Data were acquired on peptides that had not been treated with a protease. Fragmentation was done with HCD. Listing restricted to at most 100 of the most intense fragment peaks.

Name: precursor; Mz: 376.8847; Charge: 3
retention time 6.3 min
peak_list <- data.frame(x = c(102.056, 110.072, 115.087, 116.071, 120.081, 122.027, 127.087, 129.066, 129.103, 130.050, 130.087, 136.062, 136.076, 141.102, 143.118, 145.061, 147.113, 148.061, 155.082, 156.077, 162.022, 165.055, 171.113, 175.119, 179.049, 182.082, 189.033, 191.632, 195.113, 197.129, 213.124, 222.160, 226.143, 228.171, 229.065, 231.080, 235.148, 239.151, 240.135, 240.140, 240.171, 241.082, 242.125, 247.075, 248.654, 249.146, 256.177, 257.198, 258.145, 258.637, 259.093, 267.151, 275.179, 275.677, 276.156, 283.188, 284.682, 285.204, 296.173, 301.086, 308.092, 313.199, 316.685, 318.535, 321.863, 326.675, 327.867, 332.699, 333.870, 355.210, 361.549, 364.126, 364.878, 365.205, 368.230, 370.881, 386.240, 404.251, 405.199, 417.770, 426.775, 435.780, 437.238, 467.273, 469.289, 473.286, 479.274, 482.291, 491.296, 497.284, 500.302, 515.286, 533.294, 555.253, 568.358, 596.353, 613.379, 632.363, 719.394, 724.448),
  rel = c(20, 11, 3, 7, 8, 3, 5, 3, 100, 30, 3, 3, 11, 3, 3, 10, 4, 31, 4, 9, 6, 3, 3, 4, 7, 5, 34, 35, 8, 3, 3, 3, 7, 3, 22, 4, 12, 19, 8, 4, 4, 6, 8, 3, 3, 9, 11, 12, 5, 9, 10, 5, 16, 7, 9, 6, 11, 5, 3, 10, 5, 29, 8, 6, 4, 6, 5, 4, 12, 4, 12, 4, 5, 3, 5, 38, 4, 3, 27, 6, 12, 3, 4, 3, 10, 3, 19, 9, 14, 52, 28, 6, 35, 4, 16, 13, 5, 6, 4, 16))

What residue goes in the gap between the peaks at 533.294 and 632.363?
The separation is 99.069, consistent with valine (V) at residue mass 99.068.

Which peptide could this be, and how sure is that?
VRGPSVKKEE
Probability correct: 0.99

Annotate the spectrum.
  102.056 immonium E
  127.087 GP-CO internal
  130.050 y1-H2O
  148.061 y1
  155.082 GP internal
  228.171 VK internal
  239.151 b2-NH3
  240.140 b5-H2O²⁺
  249.146 b5²⁺
  256.177 b2
  257.198 KK internal
  258.145 y4-H2O²⁺
  258.637 y4-NH3²⁺
  259.093 y2-H2O
  267.151 y4²⁺
  285.204 a3
  296.173 b3-NH3
  313.199 b3
  316.685 y5²⁺
  368.230 KKE-H2O internal
  370.881 p-H2O³⁺
  386.240 KKE internal
  405.199 y3
  417.770 b8-H2O²⁺
  426.775 b8²⁺
  437.238 y8²⁺
  469.289 a5
  479.274 b5-H2O
  482.291 b9-H2O²⁺
  491.296 b9²⁺
  497.284 b5
  515.286 y9²⁺
  533.294 y4
  568.358 a6
  596.353 b6
  632.363 y5
  719.394 y6
  724.448 b7

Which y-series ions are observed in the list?
y1, y3, y4, y5, y6, y8 and y9.

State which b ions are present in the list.
b2, b3, b5, b6, b7, b8 and b9.